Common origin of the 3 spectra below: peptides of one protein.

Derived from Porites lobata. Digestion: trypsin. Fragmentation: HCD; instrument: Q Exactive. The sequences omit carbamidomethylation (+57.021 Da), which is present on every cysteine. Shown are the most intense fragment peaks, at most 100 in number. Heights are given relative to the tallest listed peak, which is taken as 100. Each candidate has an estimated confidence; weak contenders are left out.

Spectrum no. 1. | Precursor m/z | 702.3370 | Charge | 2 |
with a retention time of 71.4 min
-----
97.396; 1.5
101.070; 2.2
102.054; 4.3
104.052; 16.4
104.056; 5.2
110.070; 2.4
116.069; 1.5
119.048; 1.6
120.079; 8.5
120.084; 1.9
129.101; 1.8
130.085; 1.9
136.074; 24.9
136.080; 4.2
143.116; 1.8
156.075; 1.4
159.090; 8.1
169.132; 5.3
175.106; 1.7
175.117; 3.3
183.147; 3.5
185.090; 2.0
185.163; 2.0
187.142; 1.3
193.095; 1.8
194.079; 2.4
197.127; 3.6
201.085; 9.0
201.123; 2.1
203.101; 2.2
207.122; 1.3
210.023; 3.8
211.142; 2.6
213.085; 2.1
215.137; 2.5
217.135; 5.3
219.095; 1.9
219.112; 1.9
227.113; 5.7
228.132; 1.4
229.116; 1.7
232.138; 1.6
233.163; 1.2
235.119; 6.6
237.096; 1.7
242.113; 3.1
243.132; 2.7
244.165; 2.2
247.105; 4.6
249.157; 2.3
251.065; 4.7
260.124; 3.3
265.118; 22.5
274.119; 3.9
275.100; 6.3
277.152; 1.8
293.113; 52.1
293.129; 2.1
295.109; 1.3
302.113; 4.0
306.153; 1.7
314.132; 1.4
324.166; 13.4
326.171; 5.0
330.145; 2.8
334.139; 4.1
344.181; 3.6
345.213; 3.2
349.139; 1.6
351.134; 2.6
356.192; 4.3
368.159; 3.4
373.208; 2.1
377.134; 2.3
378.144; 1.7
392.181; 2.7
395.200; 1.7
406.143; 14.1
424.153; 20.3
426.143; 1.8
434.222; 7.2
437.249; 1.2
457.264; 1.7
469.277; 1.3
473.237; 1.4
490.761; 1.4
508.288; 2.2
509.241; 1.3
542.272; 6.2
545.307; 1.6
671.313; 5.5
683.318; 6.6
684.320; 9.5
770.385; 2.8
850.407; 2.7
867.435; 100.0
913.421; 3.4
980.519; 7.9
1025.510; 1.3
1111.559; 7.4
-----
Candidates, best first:
#1 EYMIPVEFYGR [0.99]
Annotation: 102.054 [a1], 104.052 [immonium M], 120.079 [immonium F], 136.074 [immonium Y], 169.132 [int(PV-CO)], 175.117 [y1], 183.147 [int(IP-CO)], 197.127 [int(PV)], 201.123 [int(VE-CO)], 211.142 [int(IP)], 229.116 [int(VE)], 232.138 [y2], 265.118 [a2], 275.100 [b2-H2O], 293.113 [b2], 295.109 [int(YM)], 326.171 [int(PVE)], 368.159 [int(FYG)], 395.200 [y3], 406.143 [b3-H2O], 424.153 [b3], 434.222 [y7++], 473.237 [int(PVEF)], 490.761 [y8++], 542.272 [y4], 671.313 [y5], 770.385 [y6], 850.407 [y7-NH3], 867.435 [y7], 980.519 [y8], 1111.559 [y9]

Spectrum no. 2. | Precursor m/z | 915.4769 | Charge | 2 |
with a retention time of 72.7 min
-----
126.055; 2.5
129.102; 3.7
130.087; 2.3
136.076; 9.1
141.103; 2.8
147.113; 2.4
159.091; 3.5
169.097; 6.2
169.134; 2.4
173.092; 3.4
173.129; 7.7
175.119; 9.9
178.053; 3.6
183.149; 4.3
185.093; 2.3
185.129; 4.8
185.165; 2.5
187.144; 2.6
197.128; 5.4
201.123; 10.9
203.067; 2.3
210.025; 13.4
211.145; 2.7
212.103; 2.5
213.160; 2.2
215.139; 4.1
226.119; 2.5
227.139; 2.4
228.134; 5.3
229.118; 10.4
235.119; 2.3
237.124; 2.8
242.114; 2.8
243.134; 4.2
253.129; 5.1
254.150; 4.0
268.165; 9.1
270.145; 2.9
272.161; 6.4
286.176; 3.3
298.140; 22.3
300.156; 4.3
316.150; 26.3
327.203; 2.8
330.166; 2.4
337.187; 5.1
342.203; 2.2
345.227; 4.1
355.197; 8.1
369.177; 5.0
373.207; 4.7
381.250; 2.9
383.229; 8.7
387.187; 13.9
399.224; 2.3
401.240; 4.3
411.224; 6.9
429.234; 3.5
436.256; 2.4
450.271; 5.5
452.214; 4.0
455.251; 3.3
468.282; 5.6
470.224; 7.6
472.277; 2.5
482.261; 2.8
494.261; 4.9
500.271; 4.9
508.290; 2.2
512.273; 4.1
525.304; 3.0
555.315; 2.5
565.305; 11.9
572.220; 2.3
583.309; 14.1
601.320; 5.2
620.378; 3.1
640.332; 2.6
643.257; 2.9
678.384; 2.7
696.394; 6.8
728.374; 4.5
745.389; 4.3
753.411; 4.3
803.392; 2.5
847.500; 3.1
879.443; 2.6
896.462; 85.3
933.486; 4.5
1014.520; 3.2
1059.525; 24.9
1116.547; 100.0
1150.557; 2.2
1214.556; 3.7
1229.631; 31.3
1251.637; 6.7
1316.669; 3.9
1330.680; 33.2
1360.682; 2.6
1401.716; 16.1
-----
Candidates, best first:
#1 LDSLATLGYPAYGYGIR [0.99]
Annotation: 136.076 [immonium Y], 141.103 [int(PA-CO)], 169.097 [int(PA)], 173.092 [int(AT)], 175.119 [y1], 185.129 [int(LA)], 187.144 [int(TL-CO)], 197.128 [int(TL-H2O)], 201.123 [a2], 203.067 [int(DS)], 215.139 [int(TL)], 229.118 [b2], 254.150 [int(SLA-H2O)], 268.165 [int(LAT-H2O)], 272.161 [int(SLA)], 286.176 [int(LAT)], 298.140 [b3-H2O], 316.150 [b3], 345.227 [y3], 373.207 [int(SLAT)], 387.187 [int(DSLA)], 401.240 [a4], 411.224 [b4-H2O], 429.234 [b4], 472.277 [a5], 482.261 [b5-H2O], 500.271 [b5], 508.290 [y4], 565.305 [y5], 583.309 [b6-H2O], 601.320 [b6], 696.394 [b7-H2O], 728.374 [y6], 753.411 [b8-H2O], 879.443 [y8-NH3], 896.462 [y8], 1059.525 [y9], 1116.547 [y10], 1229.631 [y11], 1330.680 [y12], 1401.716 [y13]

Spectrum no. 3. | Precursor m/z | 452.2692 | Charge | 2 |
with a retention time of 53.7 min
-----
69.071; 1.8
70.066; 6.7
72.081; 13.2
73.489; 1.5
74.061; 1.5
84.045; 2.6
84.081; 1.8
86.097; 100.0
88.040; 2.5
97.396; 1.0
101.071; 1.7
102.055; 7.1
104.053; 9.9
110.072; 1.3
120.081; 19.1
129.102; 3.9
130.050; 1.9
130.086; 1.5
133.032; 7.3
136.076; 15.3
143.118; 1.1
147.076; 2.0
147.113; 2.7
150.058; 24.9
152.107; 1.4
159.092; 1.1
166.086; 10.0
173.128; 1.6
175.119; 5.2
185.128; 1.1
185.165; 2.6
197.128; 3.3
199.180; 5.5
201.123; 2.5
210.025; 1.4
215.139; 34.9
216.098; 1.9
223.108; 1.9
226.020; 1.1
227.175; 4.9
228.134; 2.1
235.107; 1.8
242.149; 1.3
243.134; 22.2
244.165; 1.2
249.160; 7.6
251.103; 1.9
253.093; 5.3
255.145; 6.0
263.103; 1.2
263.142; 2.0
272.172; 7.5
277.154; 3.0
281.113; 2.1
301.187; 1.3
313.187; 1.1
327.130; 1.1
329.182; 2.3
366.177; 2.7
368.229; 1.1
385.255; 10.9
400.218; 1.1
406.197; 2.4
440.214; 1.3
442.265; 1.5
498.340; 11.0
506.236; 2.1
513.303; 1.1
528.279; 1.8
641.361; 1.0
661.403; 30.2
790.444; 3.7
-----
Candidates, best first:
#1 LEYILPR [0.99]
Annotation: 70.066 [immonium P], 84.045 [immonium E-H2O], 86.097 [immonium L/I], 102.055 [immonium E], 136.076 [immonium Y], 175.119 [y1], 199.180 [int(IL-CO)], 215.139 [a2], 227.175 [int(IL)], 243.134 [b2], 249.160 [int(YI-CO)], 255.145 [y2-NH3], 272.172 [y2], 277.154 [int(YI)], 368.229 [y3-NH3], 385.255 [y3], 406.197 [b3], 498.340 [y4], 661.403 [y5], 790.444 [y6]

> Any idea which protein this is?
Alpha-1,4 glucan phosphorylase (PLOB_00020549, A0ABN8NJC0).

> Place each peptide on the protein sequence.
LDSLATLGYPAYGYGIR (146-162), EYMIPVEFYGR (198-208), LEYILPR (406-412).

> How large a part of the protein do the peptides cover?
Coverage = 35/855 residues = 4%.